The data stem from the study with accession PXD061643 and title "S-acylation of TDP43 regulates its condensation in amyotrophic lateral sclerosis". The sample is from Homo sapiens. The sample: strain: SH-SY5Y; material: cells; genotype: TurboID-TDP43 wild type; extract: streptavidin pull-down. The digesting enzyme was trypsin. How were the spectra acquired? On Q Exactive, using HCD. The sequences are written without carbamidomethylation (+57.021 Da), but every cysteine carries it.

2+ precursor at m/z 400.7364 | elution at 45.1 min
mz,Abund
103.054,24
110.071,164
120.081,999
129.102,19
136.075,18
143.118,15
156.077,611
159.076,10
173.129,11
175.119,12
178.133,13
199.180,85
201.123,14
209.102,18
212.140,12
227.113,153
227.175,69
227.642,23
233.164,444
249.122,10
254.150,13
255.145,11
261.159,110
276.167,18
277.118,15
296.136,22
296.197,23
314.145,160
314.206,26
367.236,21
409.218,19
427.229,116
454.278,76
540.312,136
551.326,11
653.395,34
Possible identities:
1) FLLLSAH (confidence 0.99)
Formula: C39H61N9O9; Calculated monoisotopic mass: 799.4592 Da; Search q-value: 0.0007; Protein's organism: Homo sapiens; Measured neutral mass: 799.458 Da
Fragment ions: 156.077 -> y1 +H, 227.113 -> y2 +A, 314.145 -> y3 +S, 427.229 -> y4 +L, 540.312 -> y5 +L, 653.395 -> y6 +L, 261.159 -> b2 +FL, 209.102 -> y2-H2O, 296.136 -> y3-H2O, 409.218 -> y4-H2O, 233.164 -> a2, 159.076 -> int. SA, 173.129 -> int. LS-CO, 199.180 -> int. LL-CO, 201.123 -> int. LS, 227.175 -> int. LL, 296.197 -> int. LLS-H2O, 314.206 -> int. LLS, 110.071 -> H immonium, 120.081 -> F immonium